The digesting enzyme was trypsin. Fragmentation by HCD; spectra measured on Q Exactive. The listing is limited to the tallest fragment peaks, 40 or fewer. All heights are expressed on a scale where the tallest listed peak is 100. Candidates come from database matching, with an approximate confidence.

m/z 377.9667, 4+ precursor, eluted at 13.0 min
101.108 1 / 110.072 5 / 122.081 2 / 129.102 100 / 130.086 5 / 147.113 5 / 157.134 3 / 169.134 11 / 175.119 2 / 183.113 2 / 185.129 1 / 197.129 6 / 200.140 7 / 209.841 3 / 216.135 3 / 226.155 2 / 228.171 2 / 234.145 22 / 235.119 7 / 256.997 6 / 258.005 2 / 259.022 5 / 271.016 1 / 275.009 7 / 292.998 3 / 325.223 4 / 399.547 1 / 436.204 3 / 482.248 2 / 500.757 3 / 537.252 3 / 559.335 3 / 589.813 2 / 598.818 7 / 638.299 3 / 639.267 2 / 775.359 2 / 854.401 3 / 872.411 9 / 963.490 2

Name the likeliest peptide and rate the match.
LAKPVKPHTTSDSK (prob. 99%)

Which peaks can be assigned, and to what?
101.108 [Imm-K], 110.072 [Imm-H], 129.102 [y1-H2O], 130.086 [y1-NH3], 147.113 [y1], 157.134 [a2], 185.129 [b2], 197.129 [b4-NH3^2], 216.135 [y2-H2O], 234.145 [y2], 325.223 [internal-KPV], 399.547 [y11^3], 436.204 [y4], 500.757 [y9^2], 537.252 [y5], 559.335 [internal-PVKPH], 589.813 [y11-H2O^2], 598.818 [y11^2], 638.299 [y6], 775.359 [y7], 854.401 [y8-H2O], 872.411 [y8]

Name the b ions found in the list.
b2.

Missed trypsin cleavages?
Count: 0.